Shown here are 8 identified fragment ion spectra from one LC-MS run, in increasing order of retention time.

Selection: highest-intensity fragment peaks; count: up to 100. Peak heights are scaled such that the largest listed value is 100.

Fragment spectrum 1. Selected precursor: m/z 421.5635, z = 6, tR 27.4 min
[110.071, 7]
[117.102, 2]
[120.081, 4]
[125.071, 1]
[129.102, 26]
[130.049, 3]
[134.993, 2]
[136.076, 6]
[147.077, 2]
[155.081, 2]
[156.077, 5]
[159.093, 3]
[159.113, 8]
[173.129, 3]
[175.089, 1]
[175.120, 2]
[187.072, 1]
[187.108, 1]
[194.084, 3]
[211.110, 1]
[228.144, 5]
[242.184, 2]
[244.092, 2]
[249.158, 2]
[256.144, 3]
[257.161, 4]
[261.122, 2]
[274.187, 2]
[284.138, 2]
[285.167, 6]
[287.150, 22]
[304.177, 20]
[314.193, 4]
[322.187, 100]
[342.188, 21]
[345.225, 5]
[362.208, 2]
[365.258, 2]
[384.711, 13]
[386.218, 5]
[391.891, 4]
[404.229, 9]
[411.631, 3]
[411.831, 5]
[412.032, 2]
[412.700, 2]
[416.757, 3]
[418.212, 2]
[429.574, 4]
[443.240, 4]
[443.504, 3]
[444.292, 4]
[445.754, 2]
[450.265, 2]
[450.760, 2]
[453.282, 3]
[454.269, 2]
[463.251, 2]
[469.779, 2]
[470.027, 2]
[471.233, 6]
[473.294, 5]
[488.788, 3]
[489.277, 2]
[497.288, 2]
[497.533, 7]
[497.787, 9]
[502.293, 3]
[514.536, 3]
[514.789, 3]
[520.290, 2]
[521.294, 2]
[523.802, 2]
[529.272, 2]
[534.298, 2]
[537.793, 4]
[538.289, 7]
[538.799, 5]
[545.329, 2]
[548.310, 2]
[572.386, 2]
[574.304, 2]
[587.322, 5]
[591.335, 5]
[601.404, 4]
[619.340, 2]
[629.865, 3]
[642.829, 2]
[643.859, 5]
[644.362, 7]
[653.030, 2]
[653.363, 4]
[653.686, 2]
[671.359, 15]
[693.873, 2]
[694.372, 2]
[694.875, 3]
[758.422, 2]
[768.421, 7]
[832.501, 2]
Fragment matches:
immonium H	110.071
immonium Y	136.076
y1	156.077
immonium W	159.093
b2	228.144
b3	285.167
a4	314.193
b4	342.188
y6^2	384.711
b5	471.233
y13^3	548.310
y4	574.304
y16^3	653.030
y16^3 isotope	653.363
y5	671.359
y11^2	693.873
y11^2 isotope	694.372
y11^2 2nd isotope	694.875
y6	768.421
Match: RAGGEPWGAKKPRHDLPPYRVH
Probability correct: 0.99
Alternative assignments: none in contention
Modifications: none | Molecular formula: C114H174N38O28 | Protein match: Cell cycle and apoptosis regulator protein 2 (CCAR2, Q8N163)

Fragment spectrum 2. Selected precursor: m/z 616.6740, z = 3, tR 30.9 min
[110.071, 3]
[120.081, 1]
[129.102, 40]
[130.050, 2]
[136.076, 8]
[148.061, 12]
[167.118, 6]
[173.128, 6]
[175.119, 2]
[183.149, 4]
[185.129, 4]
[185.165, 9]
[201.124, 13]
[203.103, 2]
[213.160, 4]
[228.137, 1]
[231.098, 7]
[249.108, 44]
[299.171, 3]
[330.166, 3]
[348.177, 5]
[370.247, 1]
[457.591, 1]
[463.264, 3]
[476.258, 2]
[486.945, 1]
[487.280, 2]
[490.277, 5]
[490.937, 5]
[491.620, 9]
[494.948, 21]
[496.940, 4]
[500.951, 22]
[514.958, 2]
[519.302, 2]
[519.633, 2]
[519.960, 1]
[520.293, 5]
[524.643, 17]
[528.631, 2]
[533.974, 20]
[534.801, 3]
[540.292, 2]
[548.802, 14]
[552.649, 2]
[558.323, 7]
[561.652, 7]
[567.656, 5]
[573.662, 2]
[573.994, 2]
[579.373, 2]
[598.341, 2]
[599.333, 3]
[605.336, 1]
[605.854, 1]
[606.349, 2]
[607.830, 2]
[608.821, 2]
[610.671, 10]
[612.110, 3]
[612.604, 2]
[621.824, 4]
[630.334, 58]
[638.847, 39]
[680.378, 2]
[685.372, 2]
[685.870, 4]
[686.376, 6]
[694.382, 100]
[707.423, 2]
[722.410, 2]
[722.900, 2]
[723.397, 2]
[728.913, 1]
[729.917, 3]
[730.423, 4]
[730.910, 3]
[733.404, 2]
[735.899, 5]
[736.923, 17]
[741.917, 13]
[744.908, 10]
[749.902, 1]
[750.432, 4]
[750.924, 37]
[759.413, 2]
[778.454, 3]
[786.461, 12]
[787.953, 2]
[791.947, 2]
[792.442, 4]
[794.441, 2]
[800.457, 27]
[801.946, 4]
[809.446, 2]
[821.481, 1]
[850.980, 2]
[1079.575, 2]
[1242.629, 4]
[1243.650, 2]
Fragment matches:
y1-H2O	130.050
immonium Y	136.076
y1	148.061
int VT-CO	173.128
int IV-CO	185.165
int VT	201.124
int IV	213.160
y2-H2O	231.098
y2	249.108
y3-H2O	330.166
y3	348.177
b9^2	520.293
b10-NH3^2	540.292
b10^2	548.802
b5-NH3	579.373
precursor-H2O^3	610.671
b11-NH3^2	621.824
b11^2	630.334
b12-H2O^2	685.372
b12-NH3^2	685.870
b12-NH3^2 isotope	686.376
b12^2	694.382
b13-H2O^2	741.917
b13^2	750.924
b14-NH3^2	791.947
b14^2	800.457
y7	809.446
b7-NH3	821.481
b15^2	850.980
b10-NH3	1079.575
b11-NH3	1242.629
Match: ARRIVQNSNGYKIVTE
Probability correct: 0.99
Alternative assignments: none in contention
Modifications: none | Molecular formula: C79H134N26O25 | Protein match: UDP-glucose 6-dehydrogenase (UGDH, O60701)

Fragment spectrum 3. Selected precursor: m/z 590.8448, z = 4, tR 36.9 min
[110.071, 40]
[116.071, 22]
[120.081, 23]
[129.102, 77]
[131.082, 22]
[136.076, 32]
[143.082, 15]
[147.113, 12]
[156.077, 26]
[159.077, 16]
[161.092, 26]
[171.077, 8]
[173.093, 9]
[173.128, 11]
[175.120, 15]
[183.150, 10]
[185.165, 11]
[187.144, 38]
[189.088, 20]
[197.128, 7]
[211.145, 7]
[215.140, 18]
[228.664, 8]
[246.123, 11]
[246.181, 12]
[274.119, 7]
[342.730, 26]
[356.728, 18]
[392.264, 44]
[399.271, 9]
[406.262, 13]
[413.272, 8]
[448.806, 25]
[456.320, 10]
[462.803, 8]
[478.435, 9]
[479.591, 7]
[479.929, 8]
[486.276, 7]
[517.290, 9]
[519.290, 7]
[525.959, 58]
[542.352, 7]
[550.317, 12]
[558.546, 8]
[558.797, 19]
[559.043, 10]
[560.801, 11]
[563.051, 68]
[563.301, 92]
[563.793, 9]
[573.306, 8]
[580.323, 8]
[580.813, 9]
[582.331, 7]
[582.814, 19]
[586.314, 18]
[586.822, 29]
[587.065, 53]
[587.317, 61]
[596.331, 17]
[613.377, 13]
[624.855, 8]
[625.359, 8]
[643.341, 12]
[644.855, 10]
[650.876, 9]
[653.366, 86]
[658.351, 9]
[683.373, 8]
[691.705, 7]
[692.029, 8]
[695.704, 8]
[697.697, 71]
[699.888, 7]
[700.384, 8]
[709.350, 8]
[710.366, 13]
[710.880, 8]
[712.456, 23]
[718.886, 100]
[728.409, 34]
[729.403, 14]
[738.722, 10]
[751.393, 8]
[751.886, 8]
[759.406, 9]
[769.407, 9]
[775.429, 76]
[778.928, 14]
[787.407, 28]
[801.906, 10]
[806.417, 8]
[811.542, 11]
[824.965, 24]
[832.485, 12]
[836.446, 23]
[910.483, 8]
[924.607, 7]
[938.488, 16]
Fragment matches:
a2	173.128
y1	175.120
b7^2	356.728
b8^2	406.262
b9^2	462.803
y12^3	479.591
y12^3 isotope	479.929
y13^3	517.290
y14^3	550.317
y9^2	560.801
b16^3	573.306
b6	613.377
y10^2	624.855
b17^3	625.359
y11-NH3^2	644.855
y11^2	653.366
y12-NH3^2	710.366
b7	712.456
y12^2	718.886
y13^2	775.429
y14^2	824.965
b9	924.607
Match: SLRGKAVVLMGKNTMMRKAIR
Probability correct: 0.99
Alternative assignments: none in contention
Modifications: none | Molecular formula: C100H186N34O25S3 | Protein match: Large ribosomal subunit protein uL10 (RPLP0, P05388)

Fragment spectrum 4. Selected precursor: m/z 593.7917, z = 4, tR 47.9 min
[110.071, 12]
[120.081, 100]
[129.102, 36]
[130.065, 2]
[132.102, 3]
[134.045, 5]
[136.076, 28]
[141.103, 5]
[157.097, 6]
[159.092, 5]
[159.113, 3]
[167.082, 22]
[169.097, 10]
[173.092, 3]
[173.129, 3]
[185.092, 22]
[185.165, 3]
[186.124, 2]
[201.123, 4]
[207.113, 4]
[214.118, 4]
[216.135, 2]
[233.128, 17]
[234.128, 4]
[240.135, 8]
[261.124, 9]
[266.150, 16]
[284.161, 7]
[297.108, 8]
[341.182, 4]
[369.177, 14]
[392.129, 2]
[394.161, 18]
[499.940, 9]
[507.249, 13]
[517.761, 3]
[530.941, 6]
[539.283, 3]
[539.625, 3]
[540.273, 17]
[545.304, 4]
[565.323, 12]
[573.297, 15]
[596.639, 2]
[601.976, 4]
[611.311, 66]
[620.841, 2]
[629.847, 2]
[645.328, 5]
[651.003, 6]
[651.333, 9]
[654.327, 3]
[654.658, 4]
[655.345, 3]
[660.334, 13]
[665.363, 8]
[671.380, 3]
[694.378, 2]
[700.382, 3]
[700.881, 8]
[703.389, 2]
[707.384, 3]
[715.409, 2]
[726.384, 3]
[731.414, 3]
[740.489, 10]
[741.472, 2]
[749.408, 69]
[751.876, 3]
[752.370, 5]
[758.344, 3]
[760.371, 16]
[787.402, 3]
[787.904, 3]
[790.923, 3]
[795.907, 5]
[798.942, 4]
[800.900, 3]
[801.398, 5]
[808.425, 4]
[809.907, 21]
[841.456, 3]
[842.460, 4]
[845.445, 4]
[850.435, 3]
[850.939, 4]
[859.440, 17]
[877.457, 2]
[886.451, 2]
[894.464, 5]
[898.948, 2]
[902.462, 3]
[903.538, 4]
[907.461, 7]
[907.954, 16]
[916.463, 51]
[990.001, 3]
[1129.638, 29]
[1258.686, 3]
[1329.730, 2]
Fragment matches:
immonium F	120.081
int GV-CO	129.102
y1	134.045
immonium Y	136.076
int GV	157.097
int TA	173.092
int VN-CO	186.124
int VN	214.118
int PY-CO	233.128
int PY	261.124
y2	297.108
y3	394.161
b13^3	507.249
b8^2	517.761
b14^3	540.273
b15^3	573.297
b16^3	611.311
b17^3	660.334
b13^2	760.371
b14-H2O^2	800.900
b14-NH3^2	801.398
b14^2	809.907
b15-H2O^2	850.435
b15-H2O^2 isotope	850.939
b15^2	859.440
b7-NH3	902.462
b16-H2O^2	907.461
b16-NH3^2	907.954
b16^2	916.463
b17^2	990.001
Match: TDSFRRRDTAQQGVVNFPYD
Probability correct: 0.90
Alternative assignments: none in contention
Modifications: none | Molecular formula: C102H154N32O34 | Protein match: Sorcin (SRI, P30626)
Probably mixed in: PSVPAAEPEYPKGIRAV, 3+, precursor 594.33. Ions: b2 185.092, b3 284.161, y8 903.538, y10 1129.638, y11 1258.686

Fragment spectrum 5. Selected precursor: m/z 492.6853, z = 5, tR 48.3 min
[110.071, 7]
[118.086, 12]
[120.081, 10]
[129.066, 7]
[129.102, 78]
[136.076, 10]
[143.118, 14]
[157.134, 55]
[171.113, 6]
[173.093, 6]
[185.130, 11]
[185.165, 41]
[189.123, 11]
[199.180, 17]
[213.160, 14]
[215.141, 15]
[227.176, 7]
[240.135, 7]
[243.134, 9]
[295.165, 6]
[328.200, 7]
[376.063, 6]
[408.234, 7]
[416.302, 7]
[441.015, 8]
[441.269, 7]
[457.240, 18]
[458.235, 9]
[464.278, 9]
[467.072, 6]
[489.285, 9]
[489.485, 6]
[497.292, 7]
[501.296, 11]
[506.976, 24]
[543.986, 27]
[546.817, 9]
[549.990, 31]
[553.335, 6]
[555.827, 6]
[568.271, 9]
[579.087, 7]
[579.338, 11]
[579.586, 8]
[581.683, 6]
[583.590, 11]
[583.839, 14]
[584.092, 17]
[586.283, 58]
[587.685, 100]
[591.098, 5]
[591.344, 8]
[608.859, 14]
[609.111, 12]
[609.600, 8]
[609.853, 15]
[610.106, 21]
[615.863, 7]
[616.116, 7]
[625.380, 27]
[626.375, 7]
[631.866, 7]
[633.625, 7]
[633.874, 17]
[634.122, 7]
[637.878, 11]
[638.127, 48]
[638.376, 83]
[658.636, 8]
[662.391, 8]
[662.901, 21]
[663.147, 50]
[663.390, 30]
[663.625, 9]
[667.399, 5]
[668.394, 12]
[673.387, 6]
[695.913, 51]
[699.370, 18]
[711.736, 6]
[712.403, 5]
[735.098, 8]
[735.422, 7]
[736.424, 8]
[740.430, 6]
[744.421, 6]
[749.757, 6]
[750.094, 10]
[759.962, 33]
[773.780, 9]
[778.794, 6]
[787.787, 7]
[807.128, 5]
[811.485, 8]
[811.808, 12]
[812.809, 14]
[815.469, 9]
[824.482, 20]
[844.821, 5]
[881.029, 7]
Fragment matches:
b3-H2O^2	120.081
b2	129.066
y1-H2O	129.102
immonium Y	136.076
b3-NH3	240.135
b4	328.200
y3	416.302
b5	457.240
y11^3	464.278
y19^5	467.072
precursor-NH3^5	489.285
precursor-NH3^5 isotope	489.485
y12^3	506.976
y8^2	546.817
y13^3	549.990
b6-H2O	568.271
b6	586.283
y14^3	587.685
y15^3	625.380
y10^2	667.399
y16^3	668.394
y11^2	695.913
b7	699.370
y12^2	759.962
y13^2	824.482
y14^2	881.029
Match: GAKAEEILEKGLKVREYELRK
Probability correct: 0.99
Alternative assignments: none in contention
Modifications: none | Molecular formula: C109H187N31O33 | Protein match: Large ribosomal subunit protein uL5 (RPL11, P62913)

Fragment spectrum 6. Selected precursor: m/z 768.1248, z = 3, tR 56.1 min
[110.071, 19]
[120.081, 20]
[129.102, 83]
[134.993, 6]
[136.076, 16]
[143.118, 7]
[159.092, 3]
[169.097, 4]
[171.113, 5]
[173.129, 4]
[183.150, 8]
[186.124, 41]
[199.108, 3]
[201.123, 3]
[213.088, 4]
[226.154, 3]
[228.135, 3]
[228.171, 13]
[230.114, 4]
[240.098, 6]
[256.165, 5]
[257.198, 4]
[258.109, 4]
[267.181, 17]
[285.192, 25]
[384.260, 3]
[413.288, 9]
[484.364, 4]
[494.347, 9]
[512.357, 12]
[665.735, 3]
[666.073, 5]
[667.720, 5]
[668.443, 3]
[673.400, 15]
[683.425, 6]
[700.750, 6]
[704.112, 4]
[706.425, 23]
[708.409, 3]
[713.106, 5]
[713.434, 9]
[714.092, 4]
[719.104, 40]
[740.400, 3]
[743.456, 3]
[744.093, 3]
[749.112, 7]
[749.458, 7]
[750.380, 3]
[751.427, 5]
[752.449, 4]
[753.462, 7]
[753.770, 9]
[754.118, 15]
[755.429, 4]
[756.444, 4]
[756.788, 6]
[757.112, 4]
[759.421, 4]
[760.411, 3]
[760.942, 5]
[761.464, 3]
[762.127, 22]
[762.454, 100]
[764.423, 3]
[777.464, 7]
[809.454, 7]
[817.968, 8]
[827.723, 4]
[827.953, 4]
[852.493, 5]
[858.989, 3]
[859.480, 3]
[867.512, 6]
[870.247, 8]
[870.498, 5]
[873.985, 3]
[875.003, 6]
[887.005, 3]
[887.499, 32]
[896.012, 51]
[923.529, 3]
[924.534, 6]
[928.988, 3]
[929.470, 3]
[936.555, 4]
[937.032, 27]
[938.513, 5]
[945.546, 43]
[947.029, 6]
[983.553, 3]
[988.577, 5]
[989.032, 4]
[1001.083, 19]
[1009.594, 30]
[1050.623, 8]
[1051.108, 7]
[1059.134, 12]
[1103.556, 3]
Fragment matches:
immonium F	120.081
int IG-CO	143.118
b2-NH3	169.097
int IG	171.113
int VT-CO	173.129
b2	186.124
int VT	201.123
int KV	228.171
int VGV	256.165
a3	257.198
b3-H2O	267.181
b3	285.192
int VKVG	384.260
b4	413.288
a5	484.364
b5-H2O	494.347
b5	512.357
b7	668.443
y19^3	673.400
y20^3	706.425
y14^2	760.942
precursor-H2O^3	762.127
precursor-NH3^3	762.454
y7	777.464
y15-NH3^2	809.454
y15^2	817.968
y16-NH3^2	858.989
y17-H2O^2	887.005
y17-NH3^2	887.499
y17^2	896.012
y18-NH3^2	937.032
y18^2	945.546
y19-NH3^2	1001.083
y19^2	1009.594
y20-NH3^2	1050.623
y20^2	1059.134
Match: GKVKVGVNGFGRIGRLVTRAAF
Probability correct: 0.90
Alternative assignments: none in contention
Modifications: none | Molecular formula: C104H176N34O25 | Protein match: Glyceraldehyde-3-phosphate dehydrogenase (GAPDH, P04406)

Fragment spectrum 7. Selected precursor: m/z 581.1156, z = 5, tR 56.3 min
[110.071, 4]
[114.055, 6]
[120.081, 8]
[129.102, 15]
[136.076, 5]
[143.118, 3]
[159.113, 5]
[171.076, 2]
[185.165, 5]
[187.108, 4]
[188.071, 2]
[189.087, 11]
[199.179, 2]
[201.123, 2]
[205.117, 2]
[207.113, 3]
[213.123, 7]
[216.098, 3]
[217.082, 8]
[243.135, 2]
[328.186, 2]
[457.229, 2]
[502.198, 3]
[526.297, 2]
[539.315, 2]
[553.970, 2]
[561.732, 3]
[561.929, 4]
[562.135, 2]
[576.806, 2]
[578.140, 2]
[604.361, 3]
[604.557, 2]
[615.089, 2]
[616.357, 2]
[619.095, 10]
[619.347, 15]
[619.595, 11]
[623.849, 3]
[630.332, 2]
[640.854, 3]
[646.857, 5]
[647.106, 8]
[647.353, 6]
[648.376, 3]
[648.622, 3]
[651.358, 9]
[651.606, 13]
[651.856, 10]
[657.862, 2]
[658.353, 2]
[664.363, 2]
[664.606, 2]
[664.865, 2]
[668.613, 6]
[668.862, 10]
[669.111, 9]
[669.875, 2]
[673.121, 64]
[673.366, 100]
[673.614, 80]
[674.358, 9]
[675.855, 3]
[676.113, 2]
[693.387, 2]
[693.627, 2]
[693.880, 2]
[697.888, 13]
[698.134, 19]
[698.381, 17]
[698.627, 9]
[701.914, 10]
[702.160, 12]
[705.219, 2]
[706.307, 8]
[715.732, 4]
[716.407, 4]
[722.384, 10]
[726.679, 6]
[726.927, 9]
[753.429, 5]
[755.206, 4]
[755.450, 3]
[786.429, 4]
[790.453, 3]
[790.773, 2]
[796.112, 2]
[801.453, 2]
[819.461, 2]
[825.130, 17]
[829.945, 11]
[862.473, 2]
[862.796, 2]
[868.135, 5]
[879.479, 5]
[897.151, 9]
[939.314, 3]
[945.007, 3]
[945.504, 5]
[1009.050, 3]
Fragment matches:
b1	114.055
immonium Y	136.076
b2	213.123
y9^2	576.806
y15^3	630.332
y10^2	640.854
y17^3	715.732
y11^2	722.384
y18^3	753.429
y12^2	786.429
y19^3	796.112
y20^3	825.130
y13^2	829.945
y21^3	868.135
y14^2	879.479
y22^3	897.151
y15^2	945.007
y15^2 isotope	945.504
y16^2	1009.050
Match: (ac)-AVSESQLKKMVSKYKYRDLTVRET
Probability correct: 0.90
Alternative assignments: none in contention
Modifications: acetylation on the N-terminus | Molecular formula: C127H213N35O40S | Protein match: Tumor susceptibility gene 101 protein (TSG101, Q99816)

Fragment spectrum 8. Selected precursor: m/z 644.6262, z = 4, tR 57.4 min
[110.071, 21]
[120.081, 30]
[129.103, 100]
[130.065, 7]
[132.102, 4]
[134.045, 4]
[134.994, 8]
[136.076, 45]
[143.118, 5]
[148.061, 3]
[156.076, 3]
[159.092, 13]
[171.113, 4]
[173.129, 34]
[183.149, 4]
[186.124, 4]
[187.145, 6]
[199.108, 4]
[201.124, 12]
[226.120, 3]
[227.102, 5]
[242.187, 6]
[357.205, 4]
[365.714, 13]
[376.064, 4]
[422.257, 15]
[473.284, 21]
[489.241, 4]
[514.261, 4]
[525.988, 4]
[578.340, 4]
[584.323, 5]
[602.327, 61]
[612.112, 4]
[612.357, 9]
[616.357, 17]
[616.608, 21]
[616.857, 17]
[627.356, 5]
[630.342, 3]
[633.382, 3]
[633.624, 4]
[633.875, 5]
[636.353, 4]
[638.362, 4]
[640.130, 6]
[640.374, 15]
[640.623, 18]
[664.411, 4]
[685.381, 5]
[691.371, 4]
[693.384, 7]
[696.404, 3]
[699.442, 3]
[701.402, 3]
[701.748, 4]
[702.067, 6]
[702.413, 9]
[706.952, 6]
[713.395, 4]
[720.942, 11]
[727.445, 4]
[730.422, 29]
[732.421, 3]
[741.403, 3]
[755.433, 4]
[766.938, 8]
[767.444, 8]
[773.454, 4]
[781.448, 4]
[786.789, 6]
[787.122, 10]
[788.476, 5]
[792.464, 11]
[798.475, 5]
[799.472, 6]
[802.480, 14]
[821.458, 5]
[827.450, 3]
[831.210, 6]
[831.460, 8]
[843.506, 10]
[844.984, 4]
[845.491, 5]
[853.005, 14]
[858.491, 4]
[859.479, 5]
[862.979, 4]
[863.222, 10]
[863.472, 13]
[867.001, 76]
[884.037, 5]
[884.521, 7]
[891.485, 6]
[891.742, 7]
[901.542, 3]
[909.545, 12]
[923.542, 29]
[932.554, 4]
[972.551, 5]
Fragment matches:
immonium F	120.081
y1	132.102
immonium Y	136.076
int VA-CO	143.118
int VA	171.113
a2	173.129
b2	201.124
int LK	242.187
y6-NH3^2	357.205
y6^2	365.714
y7^2	422.257
y4	473.284
b14^3	578.340
y5-H2O	584.323
y5	602.327
precursor-H2O^4	640.130
precursor-NH3^4	640.374
precursor-NH3^4 isotope	640.623
b17^3	701.748
y6-NH3	713.395
b12^2	720.942
y6	730.422
y19^3	792.464
b13^2	802.480
y7	843.506
b14-NH3^2	858.491
b14^2	867.001
b15^2	923.542
y8	972.551
Match: TVAQRLKFRLNLYELKEGRQI
Probability correct: 0.90
Alternative assignments: none in contention
Modifications: none | Molecular formula: C116H195N35O31 | Protein match: Proteasome subunit beta type-3 (PSMB3, P49720)

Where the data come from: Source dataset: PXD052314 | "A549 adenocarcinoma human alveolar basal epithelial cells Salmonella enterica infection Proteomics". The study covers Escherichia coli and Homo sapiens. The study asks whether proteasome-derived peptides act as antimicrobial defense peptides and how proteasome composition changes during bacterial infection. A549 lung epithelial cells were infected with Salmonella enterica for 1 or 4 hours in triplicate and analysed by whole-cell shotgun proteomics, peptidomics of proteasome-derived peptides (MAPP) and proteasome pull-down proteomics. Recorded for this sample: strain: A549; material: cells. The workflow contained no protease digestion step. Spectra from Orbitrap Exploris 480, fragmentation method HCD.